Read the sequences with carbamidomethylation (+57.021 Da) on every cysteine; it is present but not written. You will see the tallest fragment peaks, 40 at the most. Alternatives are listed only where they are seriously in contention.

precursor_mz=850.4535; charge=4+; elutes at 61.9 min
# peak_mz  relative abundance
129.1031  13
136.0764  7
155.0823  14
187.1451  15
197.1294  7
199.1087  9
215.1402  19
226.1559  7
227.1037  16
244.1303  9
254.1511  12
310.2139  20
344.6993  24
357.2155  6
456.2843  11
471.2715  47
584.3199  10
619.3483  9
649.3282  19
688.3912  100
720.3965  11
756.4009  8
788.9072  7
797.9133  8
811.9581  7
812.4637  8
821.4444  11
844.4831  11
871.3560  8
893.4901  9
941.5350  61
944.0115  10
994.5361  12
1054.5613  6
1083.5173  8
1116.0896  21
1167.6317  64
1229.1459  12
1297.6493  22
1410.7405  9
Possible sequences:
1) LTLVFEHVDQDLTTYLDKVPEPGVPTETIK selected as M+1 (confidence 90%)
Modified residues: none | Matched intensity: 91% | Organism: Homo sapiens | Observed mass: 3397.785 Da (M+1 peak)
Fragment ions: y1-18 (129.1031) | imm Y (136.0764) | int(PG) (155.0823) | a2 (187.1451) | b2-18 (197.1294) | int(PT) (199.1087) | b2 (215.1402) | int(PE) (227.1037) | int(DK) (244.1303) | int(PGV) (254.1511) | b3-18 (310.2139) | y6(2+) (344.6993) | int(LDK) (357.2155) | int(LDKV) (456.2843) | y9(2+) (471.2715) | y11(2+) (584.3199) | b11(2+) (649.3282) | y6 (688.3912) | b13(2+) (756.4009) | b14-18(2+) (797.9133) | y15(2+) (811.9581) | y15(2+) 13C (812.4637) | y8 (844.4831) | y16(2+) (893.4901) | y9 (941.5350) | y17(2+) (944.0115) | y18(2+) (994.5361) | b9 (1054.5613) | b19(2+) (1116.0896) | y11 (1167.6317) | b21(2+) (1229.1459) | b11 (1297.6493) | b12 (1410.7405)

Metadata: The sample analysed here came from Homo sapiens. Digestion of the proteins employed trypsin. Note that fragmentation was by HCD.